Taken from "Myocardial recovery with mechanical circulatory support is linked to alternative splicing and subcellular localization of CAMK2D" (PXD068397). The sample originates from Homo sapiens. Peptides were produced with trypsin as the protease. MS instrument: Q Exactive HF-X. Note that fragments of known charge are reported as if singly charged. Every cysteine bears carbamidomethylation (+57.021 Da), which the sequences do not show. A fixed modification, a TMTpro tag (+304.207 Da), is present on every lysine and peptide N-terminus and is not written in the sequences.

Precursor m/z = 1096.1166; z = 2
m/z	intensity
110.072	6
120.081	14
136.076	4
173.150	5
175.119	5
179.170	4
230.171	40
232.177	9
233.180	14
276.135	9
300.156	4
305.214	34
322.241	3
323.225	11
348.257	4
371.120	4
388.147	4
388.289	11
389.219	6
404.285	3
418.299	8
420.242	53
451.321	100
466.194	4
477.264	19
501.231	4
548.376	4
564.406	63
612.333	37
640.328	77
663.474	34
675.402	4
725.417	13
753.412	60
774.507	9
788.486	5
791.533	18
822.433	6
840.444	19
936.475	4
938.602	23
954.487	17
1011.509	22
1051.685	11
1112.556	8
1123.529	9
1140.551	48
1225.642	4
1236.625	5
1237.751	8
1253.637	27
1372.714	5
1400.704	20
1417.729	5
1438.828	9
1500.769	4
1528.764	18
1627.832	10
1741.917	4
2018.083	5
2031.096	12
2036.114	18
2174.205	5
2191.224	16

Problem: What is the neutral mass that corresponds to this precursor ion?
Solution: Neutral mass = 2 × (m/z − 1.00728) = 2190.219 Da.

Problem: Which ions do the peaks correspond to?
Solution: y1+ +K (451.321); y2+ +L (564.406); y3+ +V (663.474); y4+ +Q (791.533); y5+ +F (938.602); y6+ +L (1051.685); y8+ +GE (1237.751); y10+ +SN (1438.828); b1+ +D (420.242); b2+ +G (477.264); b3+ +Y (640.328); b4+ +I (753.412); b5+ +S (840.444); b6+ +N (954.487); b7+ +G (1011.509); b8+ +E (1140.551); b9+ +L (1253.637); b10+ +F (1400.704); b11+ +Q (1528.764); b12+ +V (1627.832); y4-NH3+ (774.507); b5-H2O+ (822.433); b6-H2O+ (936.475); b8-NH3+ (1123.529); a3+ (612.333); a4+ (725.417); a8+ (1112.556); a9+ (1225.642); a10+ (1372.714); a11+ (1500.769); prec+ (2191.224); int(FQ) (276.135); int(GEL) (300.156); int(SNGE) (388.147); int(LFQ) (389.219); immonium F (120.081); immonium Y (136.076); cleaved tag (305.214)

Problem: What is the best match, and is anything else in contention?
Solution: DGYISNGELFQVLK
ID confidence: confident, 99%
Close rivals: none found